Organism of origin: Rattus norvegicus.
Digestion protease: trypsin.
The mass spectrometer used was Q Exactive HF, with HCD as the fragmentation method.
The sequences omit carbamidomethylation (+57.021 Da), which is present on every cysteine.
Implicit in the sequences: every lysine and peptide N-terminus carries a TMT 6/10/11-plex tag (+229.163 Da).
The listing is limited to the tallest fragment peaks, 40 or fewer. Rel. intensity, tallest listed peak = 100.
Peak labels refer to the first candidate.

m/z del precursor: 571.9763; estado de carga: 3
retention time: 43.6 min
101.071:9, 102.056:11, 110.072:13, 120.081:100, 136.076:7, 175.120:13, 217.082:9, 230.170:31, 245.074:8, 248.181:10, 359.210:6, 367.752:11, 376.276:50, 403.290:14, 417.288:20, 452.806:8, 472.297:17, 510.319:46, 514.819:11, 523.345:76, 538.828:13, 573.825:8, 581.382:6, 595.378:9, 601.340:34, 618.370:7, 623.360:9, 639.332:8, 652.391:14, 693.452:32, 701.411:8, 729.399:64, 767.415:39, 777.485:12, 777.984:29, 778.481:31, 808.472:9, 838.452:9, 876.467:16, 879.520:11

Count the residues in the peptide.
10 residues.

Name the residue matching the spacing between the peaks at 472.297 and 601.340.
Gap 129.043: glutamate (E), residue mass 129.043.

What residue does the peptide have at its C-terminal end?
Lysine [K].

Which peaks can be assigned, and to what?
376.276: y1 +K
523.345: y2 +F
652.391: y3 +E
767.415: y4 +N[Deamidated]
838.452: y5 +A
359.210: b1 +E
472.297: b2 +L
601.340: b3 +E
729.399: b4 +Q
876.467: b5 +F
101.071: Imm-Q
102.056: Imm-E
120.081: Imm-F
230.170: tag ion

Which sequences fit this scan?
ELEQFAN[Deamidated]EFK
P(correct): 0.99

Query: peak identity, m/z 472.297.
Peak at m/z 472.297, assigned b2: the first 2 residues (EL), charge 1+.

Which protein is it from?
Pituitary-specific positive transcription factor 1 (Pou1f1, P10037), residues 131 to 140 (not unique: other genes encoding it, 1).

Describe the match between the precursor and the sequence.
Theory gives m/z 571.9748; the error is then +2.5 ppm.